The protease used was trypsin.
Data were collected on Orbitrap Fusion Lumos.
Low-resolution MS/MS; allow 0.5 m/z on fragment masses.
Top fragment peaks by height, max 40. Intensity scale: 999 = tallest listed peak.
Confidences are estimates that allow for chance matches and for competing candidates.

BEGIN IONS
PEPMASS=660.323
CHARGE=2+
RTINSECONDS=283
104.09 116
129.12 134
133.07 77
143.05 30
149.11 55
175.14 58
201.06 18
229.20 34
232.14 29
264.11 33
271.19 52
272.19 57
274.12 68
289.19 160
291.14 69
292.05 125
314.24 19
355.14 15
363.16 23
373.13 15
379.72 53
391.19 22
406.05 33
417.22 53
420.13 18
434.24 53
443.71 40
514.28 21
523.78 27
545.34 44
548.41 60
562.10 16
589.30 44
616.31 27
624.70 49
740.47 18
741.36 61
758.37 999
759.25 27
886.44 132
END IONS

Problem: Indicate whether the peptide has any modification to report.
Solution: Yes, it has carbamidomethylation on C4.

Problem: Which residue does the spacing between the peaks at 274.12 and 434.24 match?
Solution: A difference of 160.12 is observed; it matches cysteine (C) with carbamidomethylation, residue mass 160.03.

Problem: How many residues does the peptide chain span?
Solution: The peptide has 11 residues.

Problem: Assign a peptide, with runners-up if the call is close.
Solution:
- AAMC(cam)KPLMQNR - 0.99

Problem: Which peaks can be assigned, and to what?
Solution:
* 104.09 = imm M
* 143.05 = b2
* 175.14 = y1
* 271.19 = y2-H2O
* 272.19 = y2-NH3
* 274.12 = b3
* 289.19 = y2
* 379.72 = y6^2
* 417.22 = y3
* 434.24 = b4
* 523.78 = y8^2
* 545.34 = b5-NH3
* 548.41 = y4
* 589.30 = y9^2
* 741.36 = y6-NH3
* 758.37 = y6
* 759.25 = y6 iso1
* 886.44 = y7 or b8-NH3

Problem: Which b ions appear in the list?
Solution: b2, b3 and b4.

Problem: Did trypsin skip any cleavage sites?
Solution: No site was missed.

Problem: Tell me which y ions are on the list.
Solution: y1, y2, y3, y4, y6, y8 and y9.